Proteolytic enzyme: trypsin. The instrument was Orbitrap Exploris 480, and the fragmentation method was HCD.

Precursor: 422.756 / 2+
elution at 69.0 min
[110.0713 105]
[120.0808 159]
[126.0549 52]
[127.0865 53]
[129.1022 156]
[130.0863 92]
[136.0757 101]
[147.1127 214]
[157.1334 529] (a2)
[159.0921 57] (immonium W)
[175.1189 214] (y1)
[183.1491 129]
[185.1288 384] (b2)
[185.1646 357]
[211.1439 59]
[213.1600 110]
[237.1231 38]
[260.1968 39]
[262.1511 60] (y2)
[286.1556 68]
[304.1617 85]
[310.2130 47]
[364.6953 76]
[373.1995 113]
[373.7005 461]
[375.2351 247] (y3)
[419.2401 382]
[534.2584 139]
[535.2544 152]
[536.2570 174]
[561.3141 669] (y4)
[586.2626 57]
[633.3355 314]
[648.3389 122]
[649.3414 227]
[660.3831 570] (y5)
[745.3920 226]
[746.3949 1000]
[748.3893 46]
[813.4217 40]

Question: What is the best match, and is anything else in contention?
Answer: ALVWLSR
Posterior probability: 99%
Next best: none

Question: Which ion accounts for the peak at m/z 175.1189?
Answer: The identity of the m/z 175.1189 peak is y1: the last residue (R), charge 1+.

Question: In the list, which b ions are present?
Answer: b2.

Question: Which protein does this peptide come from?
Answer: Putative neutral zinc metallopeptidase (HMPREF2531_00322, A0A139LUG0, Bacteroides intestinalis), residues 178 to 184 (shared; other genes: 1).

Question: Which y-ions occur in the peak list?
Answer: y1, y2, y3, y4 and y5.